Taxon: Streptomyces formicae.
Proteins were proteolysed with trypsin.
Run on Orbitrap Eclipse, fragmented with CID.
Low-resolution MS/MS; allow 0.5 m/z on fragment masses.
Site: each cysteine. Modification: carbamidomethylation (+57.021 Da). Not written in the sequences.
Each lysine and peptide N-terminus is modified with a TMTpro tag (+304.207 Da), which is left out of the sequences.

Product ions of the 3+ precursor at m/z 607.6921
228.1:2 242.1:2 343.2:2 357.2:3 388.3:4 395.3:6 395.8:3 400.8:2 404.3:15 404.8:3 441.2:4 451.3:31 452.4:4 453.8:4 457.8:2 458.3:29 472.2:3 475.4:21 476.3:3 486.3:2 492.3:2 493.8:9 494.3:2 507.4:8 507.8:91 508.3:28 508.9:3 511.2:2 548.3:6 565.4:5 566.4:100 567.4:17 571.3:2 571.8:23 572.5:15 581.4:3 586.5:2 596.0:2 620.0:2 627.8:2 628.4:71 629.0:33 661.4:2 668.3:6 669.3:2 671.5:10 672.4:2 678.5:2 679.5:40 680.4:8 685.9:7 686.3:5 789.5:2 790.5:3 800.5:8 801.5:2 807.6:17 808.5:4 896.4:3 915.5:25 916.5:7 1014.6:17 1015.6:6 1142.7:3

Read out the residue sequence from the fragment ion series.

With m/z 607.6921 and charge 3+, the precursor has a neutral mass of 1820.054 Da.

The y series goes from the C-terminus, and its starting value is water plus a proton (19.018):
y1 451.3: +432.3 = K(+304.21)
y2 566.4: +115.1 = D
y3 679.5: +113.1 = L/I
y4 807.6: +128.1 = Q
Remaining mass between the last y ion and MH+: 1013.5 = a gap that this step does not resolve

b fragments, read from the N-terminus, starting with one proton (1.007):
b2 475.4: +474.4 = a gap consistent with A + V, or G + L/I, after taking off the terminal +304.21
b4 671.5: +196.1 = a gap consistent with P + V
b5 800.5: +129.0 = E
b6 915.5: +115.0 = D
b7 1014.6: +99.1 = V
b8 1142.7: +128.1 = Q
From the last b ion to the whole peptide (MH+ - H2O): 660.4 = a gap that this step does not resolve

These singly charged ions give only part of the sequence: [474.4 Da][196.1 Da]EDVQLDK. I and L are not distinguished.

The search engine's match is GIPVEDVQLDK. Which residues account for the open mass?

474.4: [TMTpro]-GI, 474.313 by calculation
196.1: PV, 196.121 by calculation
The peptide's calculated mass is 1820.054 Da.

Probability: 99%
Labelled peaks: y4++ at 404.3 | y1 at 451.3 | y1 isotope at 452.4 | y5++ at 453.8 | b6++ at 458.3 | b2 at 475.4 | b2 isotope at 476.3 | b7++ at 507.8 | y2-H2O at 548.3 | y2 at 566.4 | y2 isotope at 567.4 | b8++ at 571.8 | b9++ at 628.4 | y3-H2O at 661.4 | b4 at 671.5 | b4 isotope at 672.4 | y3 at 679.5 | y3 isotope at 680.4 | b10++ at 685.9 | y4-NH3 at 790.5 | b5 at 800.5 | b5 isotope at 801.5 | y4 at 807.6 | y4 isotope at 808.5 | b6 at 915.5 | b6 isotope at 916.5 | b7 at 1014.6 | b7 isotope at 1015.6 | b8 at 1142.7